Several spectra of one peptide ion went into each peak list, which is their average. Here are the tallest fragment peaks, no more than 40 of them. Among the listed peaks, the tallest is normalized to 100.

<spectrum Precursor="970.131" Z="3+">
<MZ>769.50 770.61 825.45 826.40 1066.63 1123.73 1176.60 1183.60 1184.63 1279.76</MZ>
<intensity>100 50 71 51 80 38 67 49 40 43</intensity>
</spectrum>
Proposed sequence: LQENQRPTVGVGSSSGAGGDSTPTM(+15.99)MLSK
Certainty: very weak, 30%
Lower-ranked matches: LQENQRPTVGVGSSSGAGGDSTPTMM(+15.99)LSK [very weak, 30%]; another sequence or form [weak, 40%]
Localization is not certain.
Fragment matches for the first candidate: {"b6": 769.50, "b6 isotope": 770.61, "b9": 1066.63, "b10": 1123.73, "y11": 1183.60, "y11 isotope": 1184.63, "b12": 1279.76}

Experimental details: The sample was taken from Zea mays. Fragmentation type: HCD. Fragment masses are of low resolution, good to about 0.5 m/z.